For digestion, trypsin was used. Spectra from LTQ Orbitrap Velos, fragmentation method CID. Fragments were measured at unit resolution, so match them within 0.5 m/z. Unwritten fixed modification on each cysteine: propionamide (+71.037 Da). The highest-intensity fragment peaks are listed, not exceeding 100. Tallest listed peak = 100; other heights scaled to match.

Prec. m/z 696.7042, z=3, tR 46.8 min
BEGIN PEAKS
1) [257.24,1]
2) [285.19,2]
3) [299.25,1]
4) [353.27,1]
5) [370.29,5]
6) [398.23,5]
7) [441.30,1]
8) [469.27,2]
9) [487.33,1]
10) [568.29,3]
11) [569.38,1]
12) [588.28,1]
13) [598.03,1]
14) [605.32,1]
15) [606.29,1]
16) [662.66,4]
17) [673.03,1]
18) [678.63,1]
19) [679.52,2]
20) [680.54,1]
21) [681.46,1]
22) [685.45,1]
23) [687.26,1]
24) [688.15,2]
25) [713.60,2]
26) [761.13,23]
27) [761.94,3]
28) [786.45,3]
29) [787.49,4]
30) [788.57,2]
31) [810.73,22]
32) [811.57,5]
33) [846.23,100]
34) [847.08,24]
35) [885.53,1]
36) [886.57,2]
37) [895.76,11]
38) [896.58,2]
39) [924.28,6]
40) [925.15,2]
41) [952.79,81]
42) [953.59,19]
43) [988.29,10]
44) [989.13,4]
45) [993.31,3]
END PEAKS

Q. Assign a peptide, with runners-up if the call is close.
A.
* LAGGVAVINVGAATETEMKEK	almost certain, 99%

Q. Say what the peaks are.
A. 370.29 is a5 | 398.23 is b5 | 469.27 is b6 | 568.29 is b7 | 569.38 is b7 iso1 | 662.66 is b15²⁺ | 761.13 is y14²⁺ | 810.73 is y15²⁺ | 846.23 is y16²⁺ | 886.57 is y17-H2O²⁺ | 895.76 is y17²⁺ | 924.28 is y18²⁺ | 952.79 is y19²⁺ | 988.29 is y20²⁺

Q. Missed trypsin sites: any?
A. The sequence shows 1: after K19.